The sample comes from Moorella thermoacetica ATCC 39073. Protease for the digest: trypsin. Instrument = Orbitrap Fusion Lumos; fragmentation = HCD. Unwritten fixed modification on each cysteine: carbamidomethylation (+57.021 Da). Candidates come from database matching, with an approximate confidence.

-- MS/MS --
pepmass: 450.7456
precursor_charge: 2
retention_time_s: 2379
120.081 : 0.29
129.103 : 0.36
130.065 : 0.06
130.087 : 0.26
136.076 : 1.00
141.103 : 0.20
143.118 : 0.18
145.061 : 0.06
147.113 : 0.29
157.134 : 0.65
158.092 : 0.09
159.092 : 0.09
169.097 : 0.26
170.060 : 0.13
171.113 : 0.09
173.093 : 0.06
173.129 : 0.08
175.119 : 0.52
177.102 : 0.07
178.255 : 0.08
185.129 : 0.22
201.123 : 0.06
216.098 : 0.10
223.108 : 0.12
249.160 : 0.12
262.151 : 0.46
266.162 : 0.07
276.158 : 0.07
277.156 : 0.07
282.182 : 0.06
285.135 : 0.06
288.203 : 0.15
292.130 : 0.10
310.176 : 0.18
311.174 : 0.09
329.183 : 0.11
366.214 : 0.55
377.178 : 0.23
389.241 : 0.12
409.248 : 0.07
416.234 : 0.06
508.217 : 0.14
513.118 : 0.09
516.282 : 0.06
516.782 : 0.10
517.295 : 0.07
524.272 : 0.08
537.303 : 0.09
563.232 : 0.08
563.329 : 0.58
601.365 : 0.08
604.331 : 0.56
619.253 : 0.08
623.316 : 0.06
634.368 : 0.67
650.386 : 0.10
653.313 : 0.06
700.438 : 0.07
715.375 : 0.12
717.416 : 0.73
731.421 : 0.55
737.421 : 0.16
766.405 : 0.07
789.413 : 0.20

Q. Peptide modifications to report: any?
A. No modification to report.

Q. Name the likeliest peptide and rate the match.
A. YSLYQVK (prob. 95%)

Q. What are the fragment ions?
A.
129.10: y1-18
130.09: y1-17
136.08: imm. Y
147.11: y1
223.11: a2
537.30: y4
650.39: y5
737.42: y6

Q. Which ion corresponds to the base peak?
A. At m/z 136.076 the ion is imm. Y, which denotes the immonium ion of tyrosine.

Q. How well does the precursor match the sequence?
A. Against the calculated m/z of 450.7449, the error is +1.5 ppm.